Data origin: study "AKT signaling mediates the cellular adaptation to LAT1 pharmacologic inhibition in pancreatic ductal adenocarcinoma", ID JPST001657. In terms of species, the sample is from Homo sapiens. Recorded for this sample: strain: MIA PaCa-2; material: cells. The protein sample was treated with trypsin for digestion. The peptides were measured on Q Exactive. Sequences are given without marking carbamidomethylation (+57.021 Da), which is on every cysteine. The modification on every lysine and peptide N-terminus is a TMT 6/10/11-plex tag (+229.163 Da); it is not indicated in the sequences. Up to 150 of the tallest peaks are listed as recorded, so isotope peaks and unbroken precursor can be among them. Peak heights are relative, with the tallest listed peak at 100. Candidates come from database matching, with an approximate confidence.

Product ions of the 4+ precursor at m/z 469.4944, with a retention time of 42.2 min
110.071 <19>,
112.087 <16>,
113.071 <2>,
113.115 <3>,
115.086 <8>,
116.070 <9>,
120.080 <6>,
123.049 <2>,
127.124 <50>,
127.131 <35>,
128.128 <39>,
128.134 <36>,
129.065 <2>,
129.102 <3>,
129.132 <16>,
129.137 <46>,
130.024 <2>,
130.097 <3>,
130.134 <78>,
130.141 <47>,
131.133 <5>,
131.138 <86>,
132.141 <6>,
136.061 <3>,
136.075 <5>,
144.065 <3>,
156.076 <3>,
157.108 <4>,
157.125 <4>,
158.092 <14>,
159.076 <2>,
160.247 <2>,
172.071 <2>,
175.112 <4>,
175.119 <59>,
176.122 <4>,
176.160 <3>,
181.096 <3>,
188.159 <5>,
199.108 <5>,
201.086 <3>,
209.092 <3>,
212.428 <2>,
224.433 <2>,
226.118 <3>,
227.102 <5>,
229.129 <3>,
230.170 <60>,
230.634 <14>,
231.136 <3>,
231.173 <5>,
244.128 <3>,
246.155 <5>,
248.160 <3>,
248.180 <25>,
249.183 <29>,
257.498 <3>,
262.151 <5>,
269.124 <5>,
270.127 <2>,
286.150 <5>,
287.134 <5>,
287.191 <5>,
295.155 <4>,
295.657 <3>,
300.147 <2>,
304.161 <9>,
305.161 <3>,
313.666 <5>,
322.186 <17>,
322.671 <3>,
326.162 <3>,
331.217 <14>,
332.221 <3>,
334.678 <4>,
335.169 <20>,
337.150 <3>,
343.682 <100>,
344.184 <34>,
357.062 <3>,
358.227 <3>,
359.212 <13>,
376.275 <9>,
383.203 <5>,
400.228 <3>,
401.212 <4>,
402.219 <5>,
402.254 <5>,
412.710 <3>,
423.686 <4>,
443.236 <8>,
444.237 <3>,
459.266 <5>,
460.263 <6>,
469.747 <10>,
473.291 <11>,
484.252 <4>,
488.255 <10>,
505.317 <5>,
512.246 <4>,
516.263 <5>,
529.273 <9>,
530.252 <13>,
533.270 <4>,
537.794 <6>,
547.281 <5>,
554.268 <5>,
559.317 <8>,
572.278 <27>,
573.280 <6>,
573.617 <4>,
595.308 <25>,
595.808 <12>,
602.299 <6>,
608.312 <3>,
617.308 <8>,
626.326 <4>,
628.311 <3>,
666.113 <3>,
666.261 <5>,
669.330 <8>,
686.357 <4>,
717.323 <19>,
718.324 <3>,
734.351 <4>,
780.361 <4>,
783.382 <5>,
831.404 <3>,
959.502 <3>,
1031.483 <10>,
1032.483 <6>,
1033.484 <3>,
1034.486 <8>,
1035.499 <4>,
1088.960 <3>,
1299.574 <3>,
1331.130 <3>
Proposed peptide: EENDKDPERER
Assignment confidence: very strong
Could also be: none found
Mods: only the fixed ones | Chemical formula: C71[13C]8H129N21[15N]2O29 | Theoretical neutral mass: 1873.9536 Da | Protein match: Eukaryotic translation initiation factor 3 subunit A (EIF3A, Q14152) | Protein's organism: Homo sapiens | Order not shown by the fragments: none
Matched peaks: y1 +R (175.119); y2 +E (304.161); y3 +R (460.263); y3^2 (230.634); y4^2 +E (295.155); y5 +P (686.357); y5^2 (343.682); b1 +E (359.212); b2 +E (488.255); b3 +N (602.299); b4 +D (717.323); b5^2 +K (537.794); b6^2 +D (595.308); y1-H2O (157.108); y1-NH3 (158.092); y2-H2O (286.150); y2-NH3 (287.134); y3-NH3 (443.236); y4-NH3 (572.278); y5-NH3 (669.330); y5-H2O^2 (334.678); y5-NH3^2 (335.169); a1 (331.217); int. PE-CO (199.108); int. PE-H2O (209.092); int. PE (227.102); int. PER (383.203); int. DK (473.291); int. PERE (512.246); immonium R-NH3 (112.087); tag ion (230.170); tag reporter (127.124); tag reporter (127.131); tag reporter (128.128); tag reporter (128.134); tag reporter (129.132); tag reporter (129.137); tag reporter (130.134); tag reporter (130.141); tag reporter (131.133); tag reporter (131.138); tag reporter iso1 (132.141); y1 iso1 (176.122); y3^2 iso1 (231.136); tag ion iso1 (231.173); y4^2 iso1 (295.657); y2 iso1 (305.161); a1 iso1 (332.221); y5^2 iso1 (344.184); y3-NH3 iso1 (444.237); y4-NH3 iso1 (573.280); b6^2 iso1 (595.808); b4 iso1 (718.324)